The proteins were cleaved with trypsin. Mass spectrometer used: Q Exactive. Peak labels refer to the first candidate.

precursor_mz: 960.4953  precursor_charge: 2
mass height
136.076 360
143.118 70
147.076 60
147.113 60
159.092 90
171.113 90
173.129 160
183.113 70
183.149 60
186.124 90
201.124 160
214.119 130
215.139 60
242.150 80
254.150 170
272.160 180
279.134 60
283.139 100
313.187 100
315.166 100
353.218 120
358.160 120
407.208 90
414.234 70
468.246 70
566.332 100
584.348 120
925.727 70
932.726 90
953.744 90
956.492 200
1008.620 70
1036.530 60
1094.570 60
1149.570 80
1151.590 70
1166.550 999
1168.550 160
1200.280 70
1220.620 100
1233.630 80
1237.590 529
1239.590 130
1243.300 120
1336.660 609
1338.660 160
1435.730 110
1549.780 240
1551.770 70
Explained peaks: {"a2": 143.118, "b2": 171.113, "TV-CO internal": 173.129, "TV-H2O internal": 183.113, "VN-CO internal": 186.124, "TV internal": 201.124, "VN internal": 214.119, "IT internal": 215.139, "b3-H2O": 254.150, "b3": 272.160, "VNV internal": 313.187, "TVN internal": 315.166, "b4-H2O": 353.218, "y3": 407.208, "TVNV internal": 414.234, "b5-NH3": 468.246, "b6-H2O": 566.332, "y10": 1166.550, "y11": 1237.590, "y12": 1336.660, "y13": 1435.730, "y14": 1549.780}
ID: GITVNVVAPGFIETDMTR [0.90]
Modifications: none; Chemical formula: C84H138N22O27S; Theoretical neutral mass: 1918.9822 Da; Precursor mass error: -3.2 ppm; Bond coverage: 8 of 17; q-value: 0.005; Precursor neutral mass: 1918.976 Da; Residues whose order the peaks leave open: G1-I2, P9-D15, M16-R18